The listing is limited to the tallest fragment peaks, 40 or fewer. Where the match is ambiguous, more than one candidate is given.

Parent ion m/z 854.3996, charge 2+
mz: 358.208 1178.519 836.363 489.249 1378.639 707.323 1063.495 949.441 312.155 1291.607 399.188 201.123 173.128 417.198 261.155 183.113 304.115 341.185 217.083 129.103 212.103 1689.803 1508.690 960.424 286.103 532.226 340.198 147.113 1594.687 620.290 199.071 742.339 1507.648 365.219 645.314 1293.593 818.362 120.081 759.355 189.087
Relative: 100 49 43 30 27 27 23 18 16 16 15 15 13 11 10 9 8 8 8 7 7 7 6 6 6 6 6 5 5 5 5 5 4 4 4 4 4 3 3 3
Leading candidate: ISESLDNLESMMPNK - secure
Molecular formula: C70H118N18O27S2; Calculated mass: 1706.7855 Da; Bonds covered: 14 of 14; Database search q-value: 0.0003; Protein match: Double-stranded RNA-specific adenosine deaminase (ADAR, P55265); Specificity: one end was not made by the enzyme; Order not shown by the fragments: none
Explained peaks: y3+ at 358.208; y10+ at 1178.519; y7+ at 836.363; y4+ at 489.249; y12+ at 1378.639; y6+ at 707.323; y9+ at 1063.495; y8+ at 949.441; b3-H2O+ at 312.155; y11+ at 1291.607; b4-H2O+ at 399.188; b2+ at 201.123; a2+ at 173.128; b4+ at 417.198; y2+ at 261.155; b2-H2O+ at 183.113; int SES at 304.115; y3-NH3+ at 341.185; int SE at 217.083; y1-H2O+ at 129.103; int PN at 212.103; int SES-H2O at 286.103; y3-H2O+ at 340.198; y1+ at 147.113; y14+ at 1594.687; y5+ at 620.290; int SE-H2O at 199.071; b6+ at 645.314; y7-H2O+ at 818.362; b7+ at 759.355; int SE-CO at 189.087

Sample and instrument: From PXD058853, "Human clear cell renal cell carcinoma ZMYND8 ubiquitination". Organism: Homo sapiens. Experimental condition: strain: HEK293T; material: cell lysate immunoprecipitate; genotype: overexpression of tagged ZMYND8, ubiquitin and SPOP. Enzyme used for proteolysis: trypsin. Instrument: LTQ Orbitrap Elite. Multiply charged fragments may be listed at their singly charged m/z, since the data were charge-deconvoluted.